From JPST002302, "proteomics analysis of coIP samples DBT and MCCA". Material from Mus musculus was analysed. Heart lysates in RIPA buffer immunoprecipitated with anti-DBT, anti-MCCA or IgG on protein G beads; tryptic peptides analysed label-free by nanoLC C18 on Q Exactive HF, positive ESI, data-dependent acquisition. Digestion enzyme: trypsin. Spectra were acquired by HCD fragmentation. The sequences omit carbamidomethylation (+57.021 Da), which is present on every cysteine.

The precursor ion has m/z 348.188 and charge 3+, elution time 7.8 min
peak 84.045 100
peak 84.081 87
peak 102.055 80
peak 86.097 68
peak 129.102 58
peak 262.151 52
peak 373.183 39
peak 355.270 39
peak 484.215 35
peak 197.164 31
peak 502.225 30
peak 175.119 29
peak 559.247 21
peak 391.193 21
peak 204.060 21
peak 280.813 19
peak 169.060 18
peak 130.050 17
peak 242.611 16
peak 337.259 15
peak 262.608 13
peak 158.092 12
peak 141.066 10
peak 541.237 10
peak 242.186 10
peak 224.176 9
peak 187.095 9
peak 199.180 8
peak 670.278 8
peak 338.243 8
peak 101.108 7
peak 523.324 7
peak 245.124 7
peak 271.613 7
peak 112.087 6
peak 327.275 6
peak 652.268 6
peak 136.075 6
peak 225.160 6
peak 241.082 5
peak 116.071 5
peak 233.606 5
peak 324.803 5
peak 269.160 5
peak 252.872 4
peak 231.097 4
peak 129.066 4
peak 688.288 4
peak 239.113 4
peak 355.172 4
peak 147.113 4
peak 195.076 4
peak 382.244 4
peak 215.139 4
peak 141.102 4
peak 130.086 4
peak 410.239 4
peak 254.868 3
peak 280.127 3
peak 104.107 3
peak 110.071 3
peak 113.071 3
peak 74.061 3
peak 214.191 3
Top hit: KLLEGEE(-h2o)SR
Confidence in the match: 75%
Alternative assignments: KLLEGE(-h2o)ESR - 15%
Annotated peaks (first sequence):
immonium E-H2O	84.045
immonium K-NH3	84.081
immonium L/I	86.097
a1+	101.108
immonium E	102.055
immonium R-NH3	112.087
y1-NH3+	158.092
y1+	175.119
y3++	187.095
a2+	214.191
b2-H2O+	224.176
b2-NH3+	225.160
int EE(-h2o)	241.082
b2+	242.186
y4-H2O++	242.611
y2-NH3+	245.124
y2+	262.151
y5-NH3++	271.613
y5++	280.127
a3+	327.275
b3-H2O+	337.259
b3-NH3+	338.243
y3-H2O+	355.172
b3+	355.270
y3+	373.183
y4-H2O+	484.215
y4+	502.225
b5-H2O+	523.324
y5-H2O+	541.237
y5+	559.247
y6-H2O+	670.278
y6+	688.288